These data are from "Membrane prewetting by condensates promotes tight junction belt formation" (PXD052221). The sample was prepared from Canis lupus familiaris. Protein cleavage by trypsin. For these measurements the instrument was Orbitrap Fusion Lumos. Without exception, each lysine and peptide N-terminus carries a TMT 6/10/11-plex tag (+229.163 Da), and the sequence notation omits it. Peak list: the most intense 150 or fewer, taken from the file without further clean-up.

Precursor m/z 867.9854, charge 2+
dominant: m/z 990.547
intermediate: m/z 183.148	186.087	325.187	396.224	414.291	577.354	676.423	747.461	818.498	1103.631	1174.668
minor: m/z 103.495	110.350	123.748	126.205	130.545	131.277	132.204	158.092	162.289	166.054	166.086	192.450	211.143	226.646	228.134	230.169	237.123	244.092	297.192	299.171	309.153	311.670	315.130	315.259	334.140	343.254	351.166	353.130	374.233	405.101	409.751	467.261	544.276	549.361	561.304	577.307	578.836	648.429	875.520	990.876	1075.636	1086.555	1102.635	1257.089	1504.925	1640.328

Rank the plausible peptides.
LAYVAAGDLAPINAF
Match confidence: near certain

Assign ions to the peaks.
158.092	internal NA-CO
166.086	y(1)+
183.148	internal PI-CO
186.087	internal NA
211.143	internal PI
228.134	internal IN
230.169	cleaved tag
237.123	y(2)+
244.092	internal AGD
299.171	internal INA
315.130	internal AAGD
315.259	a(1)+
325.187	internal PIN
334.140	y(3)-NH3+
343.254	b(1)+
351.166	y(3)+
396.224	internal APIN
414.291	b(2)+
544.276	y(5)-NH3+
549.361	a(3)+
561.304	y(5)+
577.354	b(3)+
648.429	a(4)+
676.423	b(4)+
747.461	b(5)+
818.498	b(6)+
875.520	b(7)+
990.547	b(8)+
1075.636	a(9)+
1103.631	b(9)+
1174.668	b(10)+

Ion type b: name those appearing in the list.
b1, b2, b3, b4, b5, b6, b7, b8, b9 and b10.

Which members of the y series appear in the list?
y1, y2, y3 and y5.